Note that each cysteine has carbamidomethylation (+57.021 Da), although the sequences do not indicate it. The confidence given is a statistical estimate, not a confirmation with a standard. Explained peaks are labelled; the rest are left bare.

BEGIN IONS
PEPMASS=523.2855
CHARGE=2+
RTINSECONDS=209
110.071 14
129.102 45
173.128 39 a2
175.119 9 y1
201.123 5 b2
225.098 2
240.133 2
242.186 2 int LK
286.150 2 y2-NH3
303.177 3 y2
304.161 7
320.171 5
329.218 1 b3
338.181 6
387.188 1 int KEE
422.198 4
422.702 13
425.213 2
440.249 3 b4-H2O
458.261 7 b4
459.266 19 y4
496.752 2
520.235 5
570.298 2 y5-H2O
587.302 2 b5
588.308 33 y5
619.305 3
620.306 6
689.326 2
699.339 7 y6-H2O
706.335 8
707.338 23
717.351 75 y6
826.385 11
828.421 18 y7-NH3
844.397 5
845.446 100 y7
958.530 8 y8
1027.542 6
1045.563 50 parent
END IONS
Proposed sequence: SLKEEGVQR
How sure: confident, 99%
Other candidates: none
Mods: none
Molecular formula: C43H76N14O16
Monoisotopic mass: 1044.5564 Da
Mass error: +0.1 ppm
Explained intensity: 69%
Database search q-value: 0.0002
Measured neutral mass: 1044.556 Da
Residues whose order the peaks leave open: G6-V7
Probably mixed in: SLHSVSEER (2+, m/z 522.26): 304.16 (y2), 338.18 (b3), 425.21 (b4), 520.24 (y4), 619.31 (y5), 706.34 (y6)

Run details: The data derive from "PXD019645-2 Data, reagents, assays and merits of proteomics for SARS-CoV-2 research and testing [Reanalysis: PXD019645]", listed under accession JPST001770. The study provides deep-scale proteomes of cell lines used in SARS-CoV-2 research (Calu-3, Caco-2, ACE2-transfected A549 and Vero E6) and follows proteome changes in Vero E6 cells on viral infection. It also builds spectral libraries for DIA and PRM assays of SARS-CoV-2 proteins. Protease: trypsin. The data come from Orbitrap Fusion Lumos.